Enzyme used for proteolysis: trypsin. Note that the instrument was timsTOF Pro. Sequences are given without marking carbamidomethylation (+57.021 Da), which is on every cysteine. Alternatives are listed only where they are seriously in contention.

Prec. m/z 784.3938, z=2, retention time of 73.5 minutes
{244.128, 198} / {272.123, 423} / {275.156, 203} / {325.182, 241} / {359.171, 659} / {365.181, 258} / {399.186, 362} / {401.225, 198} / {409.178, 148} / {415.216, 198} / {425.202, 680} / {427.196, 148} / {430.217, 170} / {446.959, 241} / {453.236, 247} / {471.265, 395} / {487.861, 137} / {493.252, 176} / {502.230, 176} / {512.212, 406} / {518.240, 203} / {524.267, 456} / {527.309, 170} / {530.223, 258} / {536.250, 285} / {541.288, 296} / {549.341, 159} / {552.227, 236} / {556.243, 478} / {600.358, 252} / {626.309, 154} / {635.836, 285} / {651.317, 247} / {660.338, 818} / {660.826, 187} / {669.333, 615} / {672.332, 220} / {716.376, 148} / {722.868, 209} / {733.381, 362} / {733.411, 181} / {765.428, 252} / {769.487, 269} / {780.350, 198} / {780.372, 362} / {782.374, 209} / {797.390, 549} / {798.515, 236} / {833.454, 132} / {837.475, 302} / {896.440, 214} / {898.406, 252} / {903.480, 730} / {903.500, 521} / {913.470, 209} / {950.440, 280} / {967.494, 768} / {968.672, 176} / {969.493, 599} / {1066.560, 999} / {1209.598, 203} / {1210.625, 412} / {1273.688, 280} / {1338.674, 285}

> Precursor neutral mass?
The calculation (m/z − 1.00728) × 2 returns 1566.773 Da.

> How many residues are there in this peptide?
Residues: 13.

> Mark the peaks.
mz,ion
244.13,y2-H2O
409.18,y3
502.23,b4
536.25,QLFM[+15.9949] internal
556.24,y4
651.32,y5-H2O
669.33,y5
672.33,b6
780.35,y6-NH3
797.39,y6
896.44,y7
967.49,y8
1066.56,y9

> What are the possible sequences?
MIQEVAVQLFM[+15.9949]DK
Confidence: very strong